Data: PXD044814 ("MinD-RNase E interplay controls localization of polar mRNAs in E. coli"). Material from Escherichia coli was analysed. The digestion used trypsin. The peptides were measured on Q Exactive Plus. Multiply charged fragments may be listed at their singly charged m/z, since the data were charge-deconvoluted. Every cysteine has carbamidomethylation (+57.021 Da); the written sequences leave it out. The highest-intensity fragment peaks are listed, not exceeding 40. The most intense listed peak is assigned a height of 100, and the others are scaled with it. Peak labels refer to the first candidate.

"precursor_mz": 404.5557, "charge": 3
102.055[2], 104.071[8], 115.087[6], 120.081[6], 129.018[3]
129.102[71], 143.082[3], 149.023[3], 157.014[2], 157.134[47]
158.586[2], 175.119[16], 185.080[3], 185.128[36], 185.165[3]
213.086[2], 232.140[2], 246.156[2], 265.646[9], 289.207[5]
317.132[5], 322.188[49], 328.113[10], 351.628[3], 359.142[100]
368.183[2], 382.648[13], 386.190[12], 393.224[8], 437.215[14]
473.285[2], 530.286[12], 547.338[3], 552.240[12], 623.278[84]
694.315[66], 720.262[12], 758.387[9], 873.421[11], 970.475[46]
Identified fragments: 175.119 -> y1 +R | 246.156 -> y2 +A | 393.224 -> y3 +F | 530.286 -> y4 +H | 265.646 -> y4²⁺ | 322.188 -> y5²⁺ +I | 873.421 -> y7 +DD | 437.215 -> y7²⁺ | 970.475 -> y8 +P | 328.113 -> int(PDD) | 120.081 -> immonium F
Candidate peptides:
1. IKPDDIHFAR (confidence 0.99)
Modified residues: none; Mass error: -0.5 ppm; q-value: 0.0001; Source protein: Low specificity L-threonine aldolase (ltaE, P58319); Residues: 120-129; Observed mass: 1210.645 Da